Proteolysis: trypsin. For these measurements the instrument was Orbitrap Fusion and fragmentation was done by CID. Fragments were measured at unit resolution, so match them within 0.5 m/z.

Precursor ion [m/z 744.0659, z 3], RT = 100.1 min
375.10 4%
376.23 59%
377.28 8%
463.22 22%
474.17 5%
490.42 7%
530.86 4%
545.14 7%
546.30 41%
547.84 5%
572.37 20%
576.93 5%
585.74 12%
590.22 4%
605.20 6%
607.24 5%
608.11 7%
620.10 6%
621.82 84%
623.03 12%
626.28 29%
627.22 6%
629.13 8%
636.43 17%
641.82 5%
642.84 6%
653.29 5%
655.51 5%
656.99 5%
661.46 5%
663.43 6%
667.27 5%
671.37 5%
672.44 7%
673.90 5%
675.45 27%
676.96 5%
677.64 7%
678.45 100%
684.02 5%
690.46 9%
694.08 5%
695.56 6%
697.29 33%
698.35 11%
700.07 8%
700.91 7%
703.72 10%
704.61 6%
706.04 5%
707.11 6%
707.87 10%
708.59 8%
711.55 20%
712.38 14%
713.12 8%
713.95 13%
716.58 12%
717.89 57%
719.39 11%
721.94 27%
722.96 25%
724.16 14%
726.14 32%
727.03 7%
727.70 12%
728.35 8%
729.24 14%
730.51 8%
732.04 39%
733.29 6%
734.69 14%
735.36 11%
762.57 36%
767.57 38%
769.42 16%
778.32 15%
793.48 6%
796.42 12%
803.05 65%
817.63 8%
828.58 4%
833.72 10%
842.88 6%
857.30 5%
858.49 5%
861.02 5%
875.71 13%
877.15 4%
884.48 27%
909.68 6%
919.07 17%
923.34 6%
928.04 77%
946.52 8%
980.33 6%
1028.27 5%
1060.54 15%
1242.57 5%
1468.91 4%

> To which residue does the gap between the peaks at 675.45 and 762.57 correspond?
It works out to 87.12, which fits serine (S) (residue mass 87.03).

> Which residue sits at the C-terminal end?
Lysine, i.e. K.

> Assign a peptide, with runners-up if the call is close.
[TMT6plex]-C[Carbamidomethyl]EFQDAYVLLSEK[Acetyl]K[TMT6plex] (99%)

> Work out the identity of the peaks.
376.23 is y1 | 377.28 is y1 13C | 546.30 is y2 | 572.37 is b7++ | 621.82 is b8++ | 626.28 is y8++ | 661.46 is y9++ | 675.45 is y3 | 678.45 is b9++ | 719.39 is y10++ | 726.14 is b10-H2O++ | 734.69 is b10++ | 762.57 is y4 | 769.42 is b11-H2O++ | 778.32 is b11++ | 842.88 is b12++ | 858.49 is y5-NH3 | 875.71 is y5 | 919.07 is b13-H2O++ | 928.04 is b13++ | 980.33 is b6 | 1242.57 is b8 | 1468.91 is b10

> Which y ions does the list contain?
y1, y2, y3, y4, y5, y8, y9 and y10.

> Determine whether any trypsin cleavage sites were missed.
There are none.

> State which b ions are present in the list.
b6, b7, b8, b9, b10, b11, b12 and b13.